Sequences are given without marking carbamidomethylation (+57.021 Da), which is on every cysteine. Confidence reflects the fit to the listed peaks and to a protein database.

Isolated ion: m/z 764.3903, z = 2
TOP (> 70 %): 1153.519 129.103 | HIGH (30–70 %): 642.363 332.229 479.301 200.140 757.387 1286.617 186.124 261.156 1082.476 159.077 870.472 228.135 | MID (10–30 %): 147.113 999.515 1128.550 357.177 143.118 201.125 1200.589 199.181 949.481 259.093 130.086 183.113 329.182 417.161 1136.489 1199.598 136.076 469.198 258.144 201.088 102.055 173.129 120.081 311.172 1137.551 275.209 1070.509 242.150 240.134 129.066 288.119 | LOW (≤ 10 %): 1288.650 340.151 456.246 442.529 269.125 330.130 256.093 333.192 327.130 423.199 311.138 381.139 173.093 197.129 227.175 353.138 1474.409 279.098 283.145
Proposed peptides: {"AGISAEEIDYFGKK": "confident, 99%"}
Formula: C69H106N16O23; Monoisotopic mass: 1526.7617 Da; Precursor neutral mass: 1526.766 Da; Order not shown by the fragments: A1-G2
Explained peaks: y1 (147.113), y2 (275.209), y3 (332.229), y4 (479.301), y5 (642.363), y6 (757.387), y7 (870.472), y8 (999.515), y9 (1128.550), y10 (1199.598), y11 (1286.617), b2 (129.066), b3 (242.150), b4 (329.182), y1-H2O (129.103), y1-NH3 (130.086), b4-H2O (311.172), int. GIS-H2O (240.134), int. GIS (258.144), int. SAE (288.119), int. AEE (330.130), int. FGK (333.192), int. SAEE (417.161), imm E (102.055), imm F (120.081), imm Y (136.076)

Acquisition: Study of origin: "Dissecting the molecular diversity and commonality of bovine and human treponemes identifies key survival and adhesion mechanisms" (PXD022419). The sample: material: cell pellet. The sample was digested using trypsin. Data acquired on Q Exactive.